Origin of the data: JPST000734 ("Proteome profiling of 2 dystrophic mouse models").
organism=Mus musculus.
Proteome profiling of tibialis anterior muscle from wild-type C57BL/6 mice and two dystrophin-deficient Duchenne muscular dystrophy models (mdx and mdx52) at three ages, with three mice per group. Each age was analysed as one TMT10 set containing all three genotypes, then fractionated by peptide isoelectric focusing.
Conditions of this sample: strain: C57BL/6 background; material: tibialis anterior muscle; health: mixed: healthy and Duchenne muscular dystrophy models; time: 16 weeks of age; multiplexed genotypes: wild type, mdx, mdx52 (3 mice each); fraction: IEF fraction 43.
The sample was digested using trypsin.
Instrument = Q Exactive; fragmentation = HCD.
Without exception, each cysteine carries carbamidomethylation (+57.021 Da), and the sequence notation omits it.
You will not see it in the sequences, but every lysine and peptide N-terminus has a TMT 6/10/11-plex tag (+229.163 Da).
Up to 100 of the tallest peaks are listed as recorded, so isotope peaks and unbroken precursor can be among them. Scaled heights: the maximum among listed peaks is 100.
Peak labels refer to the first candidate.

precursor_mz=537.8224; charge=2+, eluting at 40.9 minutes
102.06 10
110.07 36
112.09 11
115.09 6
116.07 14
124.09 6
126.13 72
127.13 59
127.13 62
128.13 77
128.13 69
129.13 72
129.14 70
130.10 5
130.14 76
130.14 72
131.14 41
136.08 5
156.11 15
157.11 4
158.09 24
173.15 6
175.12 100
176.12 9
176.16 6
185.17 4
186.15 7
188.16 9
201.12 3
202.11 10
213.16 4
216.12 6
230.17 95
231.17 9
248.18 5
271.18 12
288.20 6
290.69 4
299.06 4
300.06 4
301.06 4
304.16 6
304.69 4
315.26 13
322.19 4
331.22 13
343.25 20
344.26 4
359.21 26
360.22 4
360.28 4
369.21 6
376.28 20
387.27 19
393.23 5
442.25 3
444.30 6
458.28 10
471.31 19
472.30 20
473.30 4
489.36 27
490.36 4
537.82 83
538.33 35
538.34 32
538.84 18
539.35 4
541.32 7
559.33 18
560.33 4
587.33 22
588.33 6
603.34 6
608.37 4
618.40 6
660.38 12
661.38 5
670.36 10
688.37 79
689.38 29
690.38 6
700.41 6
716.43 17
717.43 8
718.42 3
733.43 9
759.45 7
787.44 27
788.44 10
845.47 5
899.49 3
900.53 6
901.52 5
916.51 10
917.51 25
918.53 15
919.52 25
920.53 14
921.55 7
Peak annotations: 102.06 -> imm(E), 112.09 -> imm(R-NH3), 126.13 -> reporter ion, 127.13 -> reporter ion, 127.13 -> reporter ion, 128.13 -> reporter ion, 128.13 -> reporter ion, 129.13 -> reporter ion, 129.14 -> reporter ion, 130.14 -> reporter ion, 130.14 -> reporter ion, 131.14 -> reporter ion, 157.11 -> y(1)-H2O, 158.09 -> y(1)-NH3, 175.12 -> y(1), 176.12 -> y(1) M+1, 230.17 -> tag ion, 231.17 -> tag ion M+1, 271.18 -> y(2)-NH3, 288.20 -> y(2), 331.22 -> a(1), 359.21 -> b(1), 360.22 -> b(1) M+1, 387.27 -> y(3), 444.30 -> a(2), 472.30 -> b(2), 473.30 -> b(2) M+1, 537.82 -> precursor(2+), 538.33 -> precursor(2+) M+1, 541.32 -> b(3)-H2O, 559.33 -> b(3), 560.33 -> b(3) M+1, 603.34 -> y(5), 660.38 -> a(4), 661.38 -> a(4) M+1, 670.36 -> b(4)-H2O, 688.37 -> b(4), 689.38 -> b(4) M+1, 690.38 -> b(4) M+2, 716.43 -> y(6), 717.43 -> y(6) M+1, 759.45 -> a(5), 787.44 -> b(5), 788.44 -> b(5) M+1, 900.53 -> b(6)
Best hit: ELSEVLR
Certainty: 50%
Next best: ELSEVIR, 50%
The sequence fits with Ile and with Leu.